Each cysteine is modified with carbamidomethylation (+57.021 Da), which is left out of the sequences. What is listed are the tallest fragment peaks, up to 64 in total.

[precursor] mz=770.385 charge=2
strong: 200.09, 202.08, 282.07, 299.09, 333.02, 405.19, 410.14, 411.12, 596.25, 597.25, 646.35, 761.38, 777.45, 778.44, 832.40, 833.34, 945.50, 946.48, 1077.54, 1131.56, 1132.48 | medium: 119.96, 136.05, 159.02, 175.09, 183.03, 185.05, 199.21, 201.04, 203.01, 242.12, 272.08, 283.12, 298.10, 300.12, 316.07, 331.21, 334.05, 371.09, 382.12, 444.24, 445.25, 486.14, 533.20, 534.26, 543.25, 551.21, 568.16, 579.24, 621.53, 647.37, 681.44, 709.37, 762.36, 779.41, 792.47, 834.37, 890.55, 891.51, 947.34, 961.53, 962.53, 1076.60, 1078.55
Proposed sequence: SNMMDAISFVLGVR 99%
Matched intensity: 26%
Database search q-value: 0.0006
From protein: Structural maintenance of chromosomes protein 1 (SMC1, P32908)
Neutral mass: 1538.755 Da
Peak identities: 832.40 (b(8)-H2O) | 202.08 (b(2)) | 777.45 (y(7)) | 761.38 (precursor-H2O 2+) | 333.02 (b(3)) | 890.55 (y(8)) | 185.05 (b(2)-NH3) | 1076.60 (y(10)) | 961.53 (y(9)) | 119.96 (immonium F) | 175.09 (y(1)) | 331.21 (y(3)) | 551.21 (a(5)) | 444.24 (y(4)) | 316.07 (b(3)-NH3) | 579.24 (b(5)) | 543.25 (y(5))

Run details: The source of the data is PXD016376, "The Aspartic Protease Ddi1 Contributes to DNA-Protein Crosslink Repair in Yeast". Biological source: Saccharomyces cerevisiae. Experimental condition: material: chromatin fraction. The enzyme used for digestion was trypsin. The fragmentation method was HCD, and the measurements were made on Orbitrap Fusion. Fragments were measured at unit resolution, so match them within 0.5 m/z.